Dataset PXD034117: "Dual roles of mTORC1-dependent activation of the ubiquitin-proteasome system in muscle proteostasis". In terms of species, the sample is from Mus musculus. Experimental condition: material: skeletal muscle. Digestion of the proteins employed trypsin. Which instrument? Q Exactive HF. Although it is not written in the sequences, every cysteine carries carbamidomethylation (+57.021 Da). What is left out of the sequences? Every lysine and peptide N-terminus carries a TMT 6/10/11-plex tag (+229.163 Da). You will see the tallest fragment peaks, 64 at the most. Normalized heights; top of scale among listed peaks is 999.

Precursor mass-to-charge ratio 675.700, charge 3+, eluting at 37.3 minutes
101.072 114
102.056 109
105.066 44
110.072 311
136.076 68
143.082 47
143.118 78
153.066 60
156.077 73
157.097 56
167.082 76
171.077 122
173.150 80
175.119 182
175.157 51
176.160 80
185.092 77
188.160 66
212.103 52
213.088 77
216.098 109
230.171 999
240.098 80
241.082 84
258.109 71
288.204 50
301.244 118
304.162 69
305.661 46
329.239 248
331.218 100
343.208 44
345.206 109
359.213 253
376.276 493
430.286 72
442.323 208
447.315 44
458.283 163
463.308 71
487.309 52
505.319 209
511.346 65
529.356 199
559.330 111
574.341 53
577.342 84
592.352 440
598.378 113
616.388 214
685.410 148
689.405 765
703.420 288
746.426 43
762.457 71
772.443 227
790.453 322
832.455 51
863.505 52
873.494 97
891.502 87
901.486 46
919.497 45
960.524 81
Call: VLSSSSTSQETPSEK (high)
Mods: only the fixed ones
Monoisotopic mass: 2024.0679 Da
Explained intensity: 71%
Bond coverage: 12 of 14
From protein: Protein FAM210A (Fam210a, Q8BGY7)
Position in protein: 95-109
Measured neutral mass: 2024.078 Da
What each peak is:
- 376.276: y1
- 505.319: y2
- 592.352: y3
- 689.405: y4
- 345.206: y4^2
- 919.497: y6
- 329.239: b1
- 442.323: b2
- 529.356: b3
- 616.388: b4
- 703.420: b5
- 790.453: b6
- 891.502: b7
- 487.309: y2-H2O
- 574.341: y3-H2O
- 901.486: y6-H2O
- 511.346: b3-H2O
- 598.378: b4-H2O
- 685.410: b5-H2O
- 772.443: b6-H2O
- 873.494: b7-H2O
- 960.524: b8-H2O
- 301.244: a1
- 762.457: a6
- 863.505: a7
- 157.097: int PS-CO
- 167.082: int PS-H2O
- 185.092: int PS
- 216.098: int SQ
- 240.098: int QE-H2O
- 258.109: int QE
- 101.072: imm(Q)
- 102.056: imm(E)
- 230.171: whole tag